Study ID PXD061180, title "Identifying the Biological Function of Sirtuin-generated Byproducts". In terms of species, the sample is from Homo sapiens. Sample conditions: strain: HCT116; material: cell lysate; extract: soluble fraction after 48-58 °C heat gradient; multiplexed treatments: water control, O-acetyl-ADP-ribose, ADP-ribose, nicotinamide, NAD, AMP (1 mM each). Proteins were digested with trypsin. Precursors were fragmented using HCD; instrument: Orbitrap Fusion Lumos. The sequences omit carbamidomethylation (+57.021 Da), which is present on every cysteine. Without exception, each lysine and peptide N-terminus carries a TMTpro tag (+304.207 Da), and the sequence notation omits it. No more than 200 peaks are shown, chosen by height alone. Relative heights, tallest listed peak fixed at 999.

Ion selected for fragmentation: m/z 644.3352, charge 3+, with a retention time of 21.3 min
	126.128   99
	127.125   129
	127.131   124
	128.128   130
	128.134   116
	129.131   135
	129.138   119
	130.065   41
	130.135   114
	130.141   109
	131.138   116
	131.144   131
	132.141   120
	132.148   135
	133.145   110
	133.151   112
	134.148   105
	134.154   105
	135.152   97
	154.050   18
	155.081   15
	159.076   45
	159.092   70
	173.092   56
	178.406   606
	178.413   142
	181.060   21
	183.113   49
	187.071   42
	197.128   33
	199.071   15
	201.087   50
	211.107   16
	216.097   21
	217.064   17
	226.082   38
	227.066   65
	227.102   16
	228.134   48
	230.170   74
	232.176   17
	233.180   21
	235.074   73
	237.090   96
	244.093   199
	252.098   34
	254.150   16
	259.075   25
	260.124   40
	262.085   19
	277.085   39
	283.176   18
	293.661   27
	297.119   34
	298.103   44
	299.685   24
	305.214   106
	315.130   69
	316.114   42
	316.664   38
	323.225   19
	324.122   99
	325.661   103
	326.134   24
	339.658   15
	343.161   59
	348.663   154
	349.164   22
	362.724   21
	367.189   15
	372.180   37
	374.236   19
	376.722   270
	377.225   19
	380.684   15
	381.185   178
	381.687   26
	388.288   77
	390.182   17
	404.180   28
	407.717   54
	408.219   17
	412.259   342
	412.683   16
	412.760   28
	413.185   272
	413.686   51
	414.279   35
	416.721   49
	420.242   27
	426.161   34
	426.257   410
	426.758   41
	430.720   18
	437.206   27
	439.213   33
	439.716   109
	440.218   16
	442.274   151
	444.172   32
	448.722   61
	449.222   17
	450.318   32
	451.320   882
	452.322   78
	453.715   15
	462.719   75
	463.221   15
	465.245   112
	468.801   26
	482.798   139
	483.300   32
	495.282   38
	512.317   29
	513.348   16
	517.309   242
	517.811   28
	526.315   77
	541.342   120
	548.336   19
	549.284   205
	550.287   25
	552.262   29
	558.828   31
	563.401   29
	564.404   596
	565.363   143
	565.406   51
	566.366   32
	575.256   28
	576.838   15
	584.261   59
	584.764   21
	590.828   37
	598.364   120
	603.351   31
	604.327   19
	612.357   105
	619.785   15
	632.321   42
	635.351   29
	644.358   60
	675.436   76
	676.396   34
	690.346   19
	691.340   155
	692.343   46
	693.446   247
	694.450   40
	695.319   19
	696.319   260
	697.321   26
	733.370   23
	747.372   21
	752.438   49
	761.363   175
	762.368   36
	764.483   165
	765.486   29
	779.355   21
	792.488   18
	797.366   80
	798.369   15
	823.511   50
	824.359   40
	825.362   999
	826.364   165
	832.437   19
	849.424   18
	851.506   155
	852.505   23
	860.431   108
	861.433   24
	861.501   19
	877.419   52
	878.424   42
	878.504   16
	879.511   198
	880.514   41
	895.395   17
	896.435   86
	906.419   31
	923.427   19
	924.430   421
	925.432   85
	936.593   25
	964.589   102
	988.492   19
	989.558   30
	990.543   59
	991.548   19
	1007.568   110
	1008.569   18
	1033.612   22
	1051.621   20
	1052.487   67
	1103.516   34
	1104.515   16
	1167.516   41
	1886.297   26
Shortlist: {"S(fo)EM(ox)EVQDAELK": 0.90}
Mass error: -0.7 ppm
Intensity explained: 51%
Order not shown by the fragments: none
Peak identities: reporter at 126.128, reporter at 127.125, reporter at 127.131, reporter at 128.128, reporter at 128.134, reporter at 129.131, reporter at 129.138, reporter at 130.135, reporter at 130.141, reporter at 131.138, reporter at 131.144, reporter at 132.141, reporter at 132.148, reporter at 133.145, reporter at 133.151, reporter at 134.148, reporter at 134.154, reporter at 135.152, internal DAE-18 at 298.103, intact tag at 305.214, internal QDA at 315.130, internal DAE at 316.114, internal VQD at 343.161, y4-17(2+) at 374.236, b1 at 420.242, internal QDAE at 444.172, y1 at 451.320, y1+i at 452.322, y6-18(2+) at 495.282, b2 at 549.284, b2+i at 550.287, y2 at 564.404, y2+i at 565.406, b3-64 at 632.321, y3-18 at 675.436, y3 at 693.446, y3+i at 694.450, b3 at 696.319, b3+i at 697.321, y10-18(2+) at 747.372, b4-64 at 761.363, b4-64+i at 762.368, y4 at 764.483, y4+i at 765.486, a4 at 797.366, a4+i at 798.369, b4 at 825.362, b4+i at 826.364, b5-64 at 860.431, b5-64+i at 861.433, y5-18 at 861.501, y5 at 879.511, y5+i at 880.514, a5 at 896.435, b5-18 at 906.419, b5 at 924.430, b5+i at 925.432, b6-64 at 988.492, y6-18 at 989.558, y6-17 at 990.543, y6-17+i at 991.548, y6 at 1007.568, y6+i at 1008.569, b6 at 1052.487, b7-64 at 1103.516, b7-64+i at 1104.515, b7 at 1167.516